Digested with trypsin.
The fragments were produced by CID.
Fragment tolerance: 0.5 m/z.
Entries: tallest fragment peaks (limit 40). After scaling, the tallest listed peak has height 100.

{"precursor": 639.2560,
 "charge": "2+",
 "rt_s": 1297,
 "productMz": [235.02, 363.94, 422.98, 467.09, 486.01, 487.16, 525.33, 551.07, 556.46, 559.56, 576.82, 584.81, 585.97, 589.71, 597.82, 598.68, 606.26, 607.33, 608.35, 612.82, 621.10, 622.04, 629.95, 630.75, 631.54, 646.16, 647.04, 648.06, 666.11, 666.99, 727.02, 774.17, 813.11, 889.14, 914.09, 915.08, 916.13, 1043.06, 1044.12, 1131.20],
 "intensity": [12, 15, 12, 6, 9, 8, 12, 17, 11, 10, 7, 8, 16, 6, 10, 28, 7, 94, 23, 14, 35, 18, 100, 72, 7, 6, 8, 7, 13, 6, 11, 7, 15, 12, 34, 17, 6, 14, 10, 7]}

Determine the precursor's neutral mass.
Evaluating 2 × (m/z − 1.00728) gives 1276.497 Da.

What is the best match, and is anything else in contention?
1. M[Oxidation]SETM[Oxidation]DQFEK | 99%

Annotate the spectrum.
prec-18(2+) (629.95), y_7 (914.09), y_7 M+1 (915.08), y_4 (551.07), b_3 (363.94), y_6 (813.11), y_5 (666.11), b_2 (235.02), y_3 (422.98), b_6 (727.02), b_9 (1131.20), y_5 M+1 (666.99)

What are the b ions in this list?
b2, b3, b6 and b9.

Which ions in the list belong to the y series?
y3, y4, y5, y6 and y7.

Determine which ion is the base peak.
The peak at m/z 629.95 belongs to prec-18(2+), i.e. the whole peptide after loss of water.